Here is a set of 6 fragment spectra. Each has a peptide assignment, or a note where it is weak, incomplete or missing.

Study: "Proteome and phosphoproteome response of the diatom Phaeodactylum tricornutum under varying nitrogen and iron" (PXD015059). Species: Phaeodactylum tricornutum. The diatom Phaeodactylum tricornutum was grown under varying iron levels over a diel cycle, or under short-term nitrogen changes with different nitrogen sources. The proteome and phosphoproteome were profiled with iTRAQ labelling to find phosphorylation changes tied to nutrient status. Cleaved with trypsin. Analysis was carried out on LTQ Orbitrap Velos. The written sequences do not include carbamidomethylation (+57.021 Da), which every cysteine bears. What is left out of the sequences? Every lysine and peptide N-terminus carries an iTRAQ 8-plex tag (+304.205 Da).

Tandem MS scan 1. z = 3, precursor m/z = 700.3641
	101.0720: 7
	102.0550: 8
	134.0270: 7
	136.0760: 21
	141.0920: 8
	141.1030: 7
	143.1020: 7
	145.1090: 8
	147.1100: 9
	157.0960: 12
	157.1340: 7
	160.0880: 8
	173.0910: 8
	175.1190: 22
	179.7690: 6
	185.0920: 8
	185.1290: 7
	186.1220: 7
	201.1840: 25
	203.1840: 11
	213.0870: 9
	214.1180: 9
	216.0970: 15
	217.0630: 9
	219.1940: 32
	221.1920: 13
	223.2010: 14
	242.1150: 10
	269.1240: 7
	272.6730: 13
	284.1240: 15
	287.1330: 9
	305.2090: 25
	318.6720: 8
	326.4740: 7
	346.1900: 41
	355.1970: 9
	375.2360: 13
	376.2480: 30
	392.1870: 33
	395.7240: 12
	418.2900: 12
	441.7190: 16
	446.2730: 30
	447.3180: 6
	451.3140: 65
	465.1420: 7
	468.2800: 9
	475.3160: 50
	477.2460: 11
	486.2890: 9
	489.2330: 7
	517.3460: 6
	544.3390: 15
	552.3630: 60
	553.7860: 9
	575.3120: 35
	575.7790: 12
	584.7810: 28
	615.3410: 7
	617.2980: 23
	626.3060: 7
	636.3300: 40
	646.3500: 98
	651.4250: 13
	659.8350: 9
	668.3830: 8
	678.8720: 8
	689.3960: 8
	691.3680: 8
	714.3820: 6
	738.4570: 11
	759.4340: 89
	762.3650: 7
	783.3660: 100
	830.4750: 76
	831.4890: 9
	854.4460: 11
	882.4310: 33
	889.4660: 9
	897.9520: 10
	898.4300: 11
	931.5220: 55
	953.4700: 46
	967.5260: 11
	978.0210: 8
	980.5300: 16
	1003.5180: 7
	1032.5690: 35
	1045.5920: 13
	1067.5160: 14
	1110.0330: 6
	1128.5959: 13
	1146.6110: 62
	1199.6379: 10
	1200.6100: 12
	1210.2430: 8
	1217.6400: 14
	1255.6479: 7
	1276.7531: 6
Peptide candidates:
* AVCM[Oxidation]VANTTAIAEALSR via the M+1 peak - low
* AVCM[Oxidation]VAN[Deamidated]TTAIAEALSR - low
A deamidated peptide is hard to tell from a heavier isotope of the unmodified one.
Peak identities for the first candidate: 102.0550 imm(E), 175.1190 y1, 269.1240 int ANT-H2O, 287.1330 int ANT, 375.2360 y3, 376.2480 b1, 446.2730 y4, 447.3180 a2, 475.3160 b2, 575.3120 y5, 646.3500 y6, 759.4340 y7, 830.4750 y8, 931.5220 y9, 1032.5690 y10, 1128.5959 y11-H2O, 1146.6110 y11, 1199.6379 y12-H2O, 1200.6100 y12-NH3, 1217.6400 y12

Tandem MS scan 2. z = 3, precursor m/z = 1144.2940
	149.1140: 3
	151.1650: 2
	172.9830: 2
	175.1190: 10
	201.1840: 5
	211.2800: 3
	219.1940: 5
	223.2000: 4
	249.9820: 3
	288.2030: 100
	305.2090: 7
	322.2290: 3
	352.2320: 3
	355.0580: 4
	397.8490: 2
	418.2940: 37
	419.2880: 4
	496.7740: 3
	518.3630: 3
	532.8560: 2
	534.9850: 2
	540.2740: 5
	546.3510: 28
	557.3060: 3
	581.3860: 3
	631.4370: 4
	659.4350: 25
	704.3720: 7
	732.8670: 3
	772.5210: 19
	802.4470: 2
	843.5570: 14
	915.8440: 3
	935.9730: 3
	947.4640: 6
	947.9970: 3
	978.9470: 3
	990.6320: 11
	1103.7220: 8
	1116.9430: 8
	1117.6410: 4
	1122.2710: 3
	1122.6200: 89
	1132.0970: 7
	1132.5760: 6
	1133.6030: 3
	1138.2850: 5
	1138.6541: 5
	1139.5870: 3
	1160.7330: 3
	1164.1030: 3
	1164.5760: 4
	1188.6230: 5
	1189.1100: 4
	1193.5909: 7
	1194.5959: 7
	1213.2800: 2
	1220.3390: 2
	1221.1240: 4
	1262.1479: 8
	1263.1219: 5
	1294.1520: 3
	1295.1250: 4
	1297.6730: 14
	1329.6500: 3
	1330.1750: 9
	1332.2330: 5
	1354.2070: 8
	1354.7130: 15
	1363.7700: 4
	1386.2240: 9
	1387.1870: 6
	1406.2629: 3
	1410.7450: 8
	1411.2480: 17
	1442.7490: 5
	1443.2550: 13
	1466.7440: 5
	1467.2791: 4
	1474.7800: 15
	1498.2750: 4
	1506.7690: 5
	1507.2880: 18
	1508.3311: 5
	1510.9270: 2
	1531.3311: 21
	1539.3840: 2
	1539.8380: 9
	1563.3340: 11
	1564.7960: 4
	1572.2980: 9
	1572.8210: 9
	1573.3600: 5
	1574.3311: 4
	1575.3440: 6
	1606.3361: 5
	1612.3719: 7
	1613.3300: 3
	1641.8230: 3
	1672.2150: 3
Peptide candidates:
* LQLLAFIGALEVFVM[Oxidation]RDFVGGEFPGDLR via the M+1 peak - high
Peak identities: 175.1190 y1, 288.2030 y2, 418.2940 b1, 518.3630 a2, 540.2740 y5-NH3, 546.3510 b2, 557.3060 y5, 631.4370 a3, 659.4350 b3, 704.3720 y6, 732.8670 y13++, 772.5210 b4, 843.5570 b5, 947.4640 y9, 990.6320 b6, 1103.7220 b7, 1122.6200 prec-CH4SO+++, 1138.2850 prec-NH3+++, 1160.7330 b8, 1193.5909 y11, 1194.5959 y11 13C, 1262.1479 y23-CH4SO++, 1294.1520 y23++, 1297.6730 y24-CH4SO++, 1329.6500 y24++, 1354.2070 y25-CH4SO++, 1354.7130 y25-CH4SO++ 13C, 1363.7700 b22++, 1386.2240 y25++, 1442.7490 y26++, 1443.2550 y26++ 13C, 1474.7800 y27-CH4SO++, 1498.2750 y27-NH3++, 1506.7690 y27++, 1563.3340 b26-NH3++

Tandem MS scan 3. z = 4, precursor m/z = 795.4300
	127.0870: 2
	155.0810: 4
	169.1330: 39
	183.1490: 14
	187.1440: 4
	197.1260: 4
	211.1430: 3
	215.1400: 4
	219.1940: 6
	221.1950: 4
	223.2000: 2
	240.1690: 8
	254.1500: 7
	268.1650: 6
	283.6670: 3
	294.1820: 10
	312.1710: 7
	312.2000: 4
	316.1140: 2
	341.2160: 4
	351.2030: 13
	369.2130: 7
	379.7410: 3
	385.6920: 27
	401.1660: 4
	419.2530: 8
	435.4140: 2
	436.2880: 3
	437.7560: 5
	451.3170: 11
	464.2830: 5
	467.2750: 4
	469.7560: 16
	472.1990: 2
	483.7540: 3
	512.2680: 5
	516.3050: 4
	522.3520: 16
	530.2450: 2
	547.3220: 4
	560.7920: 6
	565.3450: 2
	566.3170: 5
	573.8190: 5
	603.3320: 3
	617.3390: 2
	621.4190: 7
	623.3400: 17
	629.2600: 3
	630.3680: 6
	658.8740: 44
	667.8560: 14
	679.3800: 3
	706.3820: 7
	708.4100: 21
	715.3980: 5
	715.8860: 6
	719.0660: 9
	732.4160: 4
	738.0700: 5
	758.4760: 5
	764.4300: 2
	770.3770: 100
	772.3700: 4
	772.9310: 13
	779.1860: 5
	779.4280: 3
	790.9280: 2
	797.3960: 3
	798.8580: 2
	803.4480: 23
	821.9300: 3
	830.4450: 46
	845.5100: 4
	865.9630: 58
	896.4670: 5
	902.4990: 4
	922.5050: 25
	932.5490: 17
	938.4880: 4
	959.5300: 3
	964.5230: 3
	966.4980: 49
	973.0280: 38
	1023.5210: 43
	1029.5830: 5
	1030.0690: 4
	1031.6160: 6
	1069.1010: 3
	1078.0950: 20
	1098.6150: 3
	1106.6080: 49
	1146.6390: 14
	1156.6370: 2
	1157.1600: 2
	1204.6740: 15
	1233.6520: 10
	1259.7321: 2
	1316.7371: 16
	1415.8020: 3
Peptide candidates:
* NFGM[Oxidation]PVGPITLADEVGIDVSSHVAK via the M+1 peak - high
Peak identities: 127.0870 int GP-CO, 155.0810 int GP, 169.1330 int PV-CO, 183.1490 int PI-CO, 187.1440 int IT-CO, 197.1260 int PV, 211.1430 int PI, 215.1400 int IT, 254.1500 int PVG, 268.1650 int GPI, 316.1140 int ADE, 351.2030 int PVGP, 369.2130 int GPIT, 379.7410 y4++, 401.1660 int DEVG, 419.2530 b1, 451.3170 y1, 464.2830 int PVGPI, 516.3050 y7++, 522.3520 y2, 566.3170 b2, 573.8190 y8++, 621.4190 y3, 623.3400 b3, 630.3680 y9++, 658.8740 y10++, 706.3820 b4-CH4SO, 708.4100 y11++, 719.0660 y18+++, 738.0700 y19+++, 758.4760 y4, 770.3770 b4, 772.9310 y12++, 790.9280 prec-NH3++++, 803.4480 y21+++, 821.9300 y13-NH3++, 830.4450 y13++, 845.5100 y5, 865.9630 y14++, 902.4990 b6-CH4SO, 922.5050 y15++, 932.5490 y6, 964.5230 y16-NH3++, 966.4980 b6, 973.0280 y16++, 1023.5210 b7, 1029.5830 y17++, 1031.6160 y7, 1069.1010 y18-H2O++, 1078.0950 y18++, 1106.6080 y19++, 1146.6390 y8, 1204.6740 y21++, 1233.6520 b9, 1259.7321 y9, 1316.7371 y10, 1415.8020 y11

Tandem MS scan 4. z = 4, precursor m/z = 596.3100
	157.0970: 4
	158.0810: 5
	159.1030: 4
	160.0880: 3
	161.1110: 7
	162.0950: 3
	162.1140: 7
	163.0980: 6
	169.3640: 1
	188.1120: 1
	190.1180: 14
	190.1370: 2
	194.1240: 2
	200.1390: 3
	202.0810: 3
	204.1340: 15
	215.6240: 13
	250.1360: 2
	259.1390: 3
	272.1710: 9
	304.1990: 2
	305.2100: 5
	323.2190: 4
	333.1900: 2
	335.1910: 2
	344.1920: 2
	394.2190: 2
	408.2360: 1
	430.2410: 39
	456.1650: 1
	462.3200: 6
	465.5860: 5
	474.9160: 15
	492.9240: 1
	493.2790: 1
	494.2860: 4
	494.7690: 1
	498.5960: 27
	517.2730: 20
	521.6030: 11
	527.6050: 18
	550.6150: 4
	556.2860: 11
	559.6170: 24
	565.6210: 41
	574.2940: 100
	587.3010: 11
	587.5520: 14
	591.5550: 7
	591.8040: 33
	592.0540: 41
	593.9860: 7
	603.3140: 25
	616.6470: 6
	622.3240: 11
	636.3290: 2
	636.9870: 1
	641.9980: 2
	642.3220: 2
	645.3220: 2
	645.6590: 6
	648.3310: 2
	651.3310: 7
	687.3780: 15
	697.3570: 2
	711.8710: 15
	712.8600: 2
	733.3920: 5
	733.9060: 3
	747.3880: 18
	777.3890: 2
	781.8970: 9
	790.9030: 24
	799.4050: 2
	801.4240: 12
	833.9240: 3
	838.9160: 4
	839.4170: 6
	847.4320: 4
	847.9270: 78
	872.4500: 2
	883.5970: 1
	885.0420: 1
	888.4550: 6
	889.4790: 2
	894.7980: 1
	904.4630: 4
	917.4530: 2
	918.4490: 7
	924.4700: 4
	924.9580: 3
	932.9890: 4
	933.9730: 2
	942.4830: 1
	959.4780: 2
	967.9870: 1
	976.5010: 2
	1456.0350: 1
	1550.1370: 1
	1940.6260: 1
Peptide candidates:
* RPSRADGYSQASNLGSPSAR via the M+1 peak - fairly high
Peak identities: 202.0810 int SN, 215.6240 y4++, 250.1360 y5-H2O++, 259.1390 y5++, 305.2100 intact tag, 333.1900 y3, 335.1910 y7-H2O++, 344.1920 y7++, 430.2410 y4, 474.9160 b10+++, 494.2860 b6++, 498.5960 b11+++, 517.2730 y5, 527.6050 b12+++, 556.2860 y6-H2O, 565.6210 b13+++, 574.2940 y6, 591.5550 prec-H2O++++, 591.8040 prec-NH3++++, 592.0540 prec-NH3++++ 13C, 603.3140 b14+++, 622.3240 b15+++, 651.3310 b16+++, 687.3780 y7, 711.8710 b10++, 747.3880 b11++, 781.8970 b12-H2O++, 790.9030 b12++, 801.4240 y8, 838.9160 b13-H2O++, 839.4170 b13-NH3++, 847.9270 b13++, 888.4550 y9, 904.4630 b14++, 924.4700 b15-NH3++, 932.9890 b15++, 959.4780 y10, 967.9870 b16-NH3++, 976.5010 b16++

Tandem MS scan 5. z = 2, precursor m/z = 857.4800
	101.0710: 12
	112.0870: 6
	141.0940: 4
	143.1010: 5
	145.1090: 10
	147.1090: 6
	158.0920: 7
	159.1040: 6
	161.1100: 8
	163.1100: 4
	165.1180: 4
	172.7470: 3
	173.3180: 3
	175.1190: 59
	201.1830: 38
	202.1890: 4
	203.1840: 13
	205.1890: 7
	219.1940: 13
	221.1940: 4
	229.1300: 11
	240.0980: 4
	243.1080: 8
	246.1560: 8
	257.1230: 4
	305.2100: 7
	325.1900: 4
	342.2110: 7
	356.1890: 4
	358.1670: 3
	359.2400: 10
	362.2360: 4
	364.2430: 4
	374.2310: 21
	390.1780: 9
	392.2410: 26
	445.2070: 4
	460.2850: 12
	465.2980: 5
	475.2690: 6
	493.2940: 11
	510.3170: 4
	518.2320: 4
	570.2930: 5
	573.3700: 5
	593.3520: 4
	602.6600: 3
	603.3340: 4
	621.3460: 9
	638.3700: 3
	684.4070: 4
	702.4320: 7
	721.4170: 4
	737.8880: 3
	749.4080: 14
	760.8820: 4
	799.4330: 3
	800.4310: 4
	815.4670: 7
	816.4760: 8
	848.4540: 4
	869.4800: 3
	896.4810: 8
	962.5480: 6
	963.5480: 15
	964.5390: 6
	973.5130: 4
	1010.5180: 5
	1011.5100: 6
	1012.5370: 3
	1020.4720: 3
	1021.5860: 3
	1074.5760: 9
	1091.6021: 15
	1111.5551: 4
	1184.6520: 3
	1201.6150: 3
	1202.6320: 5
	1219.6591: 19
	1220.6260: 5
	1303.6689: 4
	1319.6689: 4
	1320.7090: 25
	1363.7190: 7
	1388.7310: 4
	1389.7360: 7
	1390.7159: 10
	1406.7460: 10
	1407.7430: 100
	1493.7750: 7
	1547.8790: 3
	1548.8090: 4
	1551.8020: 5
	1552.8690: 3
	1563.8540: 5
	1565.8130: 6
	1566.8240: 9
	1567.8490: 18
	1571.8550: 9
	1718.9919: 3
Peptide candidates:
* STQQFNQLTLAR via the M+3 peak - medium
* STQQFN[Deamidated]QLTLAR via the M+2 peak - very low
* STQQFNQ[Deamidated]LTLAR via the M+2 peak - very low
A deamidated peptide is hard to tell from a heavier isotope of the unmodified one.
Peak identities for the first candidate: 101.0710 imm(Q), 112.0870 imm(R-NH3), 158.0920 y1-NH3, 175.1190 y1, 229.1300 y2-NH3, 246.1560 y2, 305.2100 intact tag, 342.2110 y3-NH3, 359.2400 y3, 364.2430 a1, 390.1780 int QFN, 392.2410 b1, 460.2850 y4, 465.2980 a2, 493.2940 b2, 518.2320 int QQFN, 573.3700 y5, 593.3520 a3, 603.3340 b3-H2O, 621.3460 b3, 684.4070 y6-NH3, 721.4170 a4, 749.4080 b4, 815.4670 y7, 816.4760 y7 13C, 896.4810 b5, 962.5480 y8, 963.5480 y8 13C, 1010.5180 b6, 1201.6150 y10-NH3

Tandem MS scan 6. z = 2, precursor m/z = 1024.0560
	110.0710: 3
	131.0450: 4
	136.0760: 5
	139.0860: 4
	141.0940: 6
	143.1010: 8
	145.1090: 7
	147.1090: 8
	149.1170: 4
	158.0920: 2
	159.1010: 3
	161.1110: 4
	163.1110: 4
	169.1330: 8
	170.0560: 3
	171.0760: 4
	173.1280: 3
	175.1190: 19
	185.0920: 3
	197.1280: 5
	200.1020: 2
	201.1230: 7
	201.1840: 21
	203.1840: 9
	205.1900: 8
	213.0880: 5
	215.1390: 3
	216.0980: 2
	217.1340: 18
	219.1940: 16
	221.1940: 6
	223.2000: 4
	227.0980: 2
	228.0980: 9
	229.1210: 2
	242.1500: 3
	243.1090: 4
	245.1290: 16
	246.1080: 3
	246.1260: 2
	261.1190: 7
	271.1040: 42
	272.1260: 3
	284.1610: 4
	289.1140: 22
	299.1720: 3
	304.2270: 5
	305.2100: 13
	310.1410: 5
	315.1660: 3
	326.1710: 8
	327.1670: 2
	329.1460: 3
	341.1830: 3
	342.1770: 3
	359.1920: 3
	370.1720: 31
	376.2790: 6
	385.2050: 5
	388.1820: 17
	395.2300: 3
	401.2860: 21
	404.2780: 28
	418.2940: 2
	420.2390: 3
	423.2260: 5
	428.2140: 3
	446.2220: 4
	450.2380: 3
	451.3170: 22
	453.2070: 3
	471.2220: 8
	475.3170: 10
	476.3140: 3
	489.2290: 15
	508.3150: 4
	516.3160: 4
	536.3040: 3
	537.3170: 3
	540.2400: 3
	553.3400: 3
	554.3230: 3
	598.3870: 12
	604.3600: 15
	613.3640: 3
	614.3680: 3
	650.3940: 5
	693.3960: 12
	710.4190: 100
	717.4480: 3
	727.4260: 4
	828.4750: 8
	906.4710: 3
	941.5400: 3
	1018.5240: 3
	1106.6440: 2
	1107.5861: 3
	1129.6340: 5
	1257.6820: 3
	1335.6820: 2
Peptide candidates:
* VAELCSAALDPPDLLR via the M+3 peak - high
Peak identities: 158.0920 y1-NH3, 175.1190 y1, 305.2100 intact tag, 310.1410 int DPP, 326.1710 int LDP, 401.2860 y3, 404.2780 b1, 423.2260 int LDPP, 475.3170 b2, 516.3160 y4, 536.3040 int PPDLL, 604.3600 b3, 613.3640 y5, 614.3680 y5 13C, 693.3960 y6-NH3, 710.4190 y6, 717.4480 b4